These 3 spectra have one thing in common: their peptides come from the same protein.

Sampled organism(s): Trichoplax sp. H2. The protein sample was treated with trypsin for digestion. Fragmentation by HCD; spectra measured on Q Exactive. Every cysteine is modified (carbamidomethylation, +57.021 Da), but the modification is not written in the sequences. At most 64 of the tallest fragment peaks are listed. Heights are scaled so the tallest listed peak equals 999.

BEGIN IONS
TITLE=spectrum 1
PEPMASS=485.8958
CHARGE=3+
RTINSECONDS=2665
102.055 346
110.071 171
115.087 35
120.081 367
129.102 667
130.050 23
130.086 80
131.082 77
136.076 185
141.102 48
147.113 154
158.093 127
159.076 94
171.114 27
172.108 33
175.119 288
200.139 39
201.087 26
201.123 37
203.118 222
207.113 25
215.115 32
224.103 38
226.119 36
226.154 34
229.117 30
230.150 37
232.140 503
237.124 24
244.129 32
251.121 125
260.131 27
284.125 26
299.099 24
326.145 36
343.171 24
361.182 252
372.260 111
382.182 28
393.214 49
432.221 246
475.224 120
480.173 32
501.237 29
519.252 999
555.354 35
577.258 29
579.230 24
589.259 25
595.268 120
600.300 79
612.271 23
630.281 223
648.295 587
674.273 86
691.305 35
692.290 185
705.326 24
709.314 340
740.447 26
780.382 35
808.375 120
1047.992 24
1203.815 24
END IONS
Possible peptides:
* KTYSDNVESAEGR - 99%
Ion assignments: {"y5": 519.25, "y6": 648.30, "y2": 232.14, "imm(E)": 102.06, "b6": 709.31, "y1": 175.12, "y3": 361.18, "y4": 432.22, "y6-H2O": 630.28, "b6-NH3": 692.29, "imm(Y)": 136.08, "y1-NH3": 158.09, "y5-H2O++": 251.12, "b5": 595.27, "b7": 808.38, "int. SA": 159.08, "int. SA-CO": 131.08, "b3": 393.21, "b2": 230.15, "int. VE-CO": 201.12, "b6-H2O": 691.31, "int. YSDN": 480.17, "y2-NH3": 215.12, "int. VE": 229.12, "b5-H2O": 577.26, "y5-H2O": 501.24, "y5++": 260.13, "int. AE": 201.09, "y3-H2O": 343.17}

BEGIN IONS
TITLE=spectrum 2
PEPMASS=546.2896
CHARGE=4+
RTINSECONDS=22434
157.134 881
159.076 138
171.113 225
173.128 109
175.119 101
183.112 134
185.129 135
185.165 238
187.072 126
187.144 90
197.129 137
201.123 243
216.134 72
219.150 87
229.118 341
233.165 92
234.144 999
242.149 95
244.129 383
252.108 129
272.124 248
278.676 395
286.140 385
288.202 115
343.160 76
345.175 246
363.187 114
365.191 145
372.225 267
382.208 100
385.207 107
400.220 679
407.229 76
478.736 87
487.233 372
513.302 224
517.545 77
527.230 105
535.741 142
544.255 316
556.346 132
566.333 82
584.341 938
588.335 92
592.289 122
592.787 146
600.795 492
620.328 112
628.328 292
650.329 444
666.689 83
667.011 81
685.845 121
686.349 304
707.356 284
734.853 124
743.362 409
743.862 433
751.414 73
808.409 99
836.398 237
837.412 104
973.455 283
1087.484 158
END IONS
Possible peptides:
* AIKDGVIDAVINHESGTVESK - 99%
Ion assignments: {"y2": 234.14, "b6": 584.34, "a2": 157.13, "int. KDGV": 400.22, "y11++": 600.80, "y12++": 650.33, "y14++ isotope": 743.86, "y14++": 743.36, "int. DAV": 286.14, "int. KD": 244.13, "y9++": 487.23, "int. ID": 229.12, "y10++": 544.26, "y7": 707.36, "y9": 973.46, "int. DGV": 272.12, "y3-H2O": 345.18, "int. TV": 201.12, "y8": 836.40, "int. AV": 171.11, "y11-NH3++ isotope": 592.79, "int. INH": 365.19, "y10-NH3++": 535.74, "int. GT": 159.08, "b2": 185.13, "int. TV-H2O": 183.11, "a6": 556.35, "int. NH": 252.11, "int. DA": 187.07, "y14-NH3++": 734.85, "y11-NH3++": 592.29, "y13++": 685.85, "y3": 363.19, "y6": 620.33, "int. TV-CO": 173.13, "int. DGVI": 385.21, "b6-H2O": 566.33, "y2-H2O": 216.13}

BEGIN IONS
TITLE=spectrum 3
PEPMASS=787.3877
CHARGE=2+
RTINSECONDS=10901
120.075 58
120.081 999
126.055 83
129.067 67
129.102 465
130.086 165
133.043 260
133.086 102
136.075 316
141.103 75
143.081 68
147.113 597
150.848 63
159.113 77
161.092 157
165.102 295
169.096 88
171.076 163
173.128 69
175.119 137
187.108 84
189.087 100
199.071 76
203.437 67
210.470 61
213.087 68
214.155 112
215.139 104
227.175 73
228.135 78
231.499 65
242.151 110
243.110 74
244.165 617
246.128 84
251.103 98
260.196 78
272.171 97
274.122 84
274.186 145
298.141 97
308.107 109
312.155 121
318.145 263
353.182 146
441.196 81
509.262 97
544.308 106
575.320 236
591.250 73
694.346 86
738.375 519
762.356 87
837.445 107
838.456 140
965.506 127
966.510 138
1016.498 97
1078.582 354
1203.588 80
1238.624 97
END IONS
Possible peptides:
* TSFCLQVYNQSVK - 99%
Ion assignments: {"imm(F)": 120.08, "y1": 147.11, "y6": 738.38, "y1-H2O": 129.10, "y9": 1078.58, "imm(Y)": 136.08, "b3-H2O": 318.15, "imm(C(cam))": 133.04, "y5": 575.32, "y1-NH3": 130.09, "b2-H2O": 171.08, "a2": 161.09, "y8 isotope": 966.51, "y8": 965.51, "int. LQ-CO": 214.16, "int. LQ": 242.15, "int. FC": 308.11, "y7": 837.45, "b2": 189.09, "y10": 1238.62, "int. SV-H2O": 169.10, "int. SV": 187.11, "int. CL-CO": 246.13, "int. CL": 274.12, "int. QV": 228.14, "int. SV-CO": 159.11, "int. NQ": 243.11, "b5-H2O": 591.25}

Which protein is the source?
26S proteasome regulatory subunit RPN3 (TRIADDRAFT_53909, B3RMD4, Trichoplax adhaerens).

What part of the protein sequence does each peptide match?
AIKDGVIDAVINHESGTVESK (390-410), TSFCLQVYNQSVK (429-441), KTYSDNVESAEGR (448-460).

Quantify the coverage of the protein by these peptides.
A total of 47 of 481 residues (10%).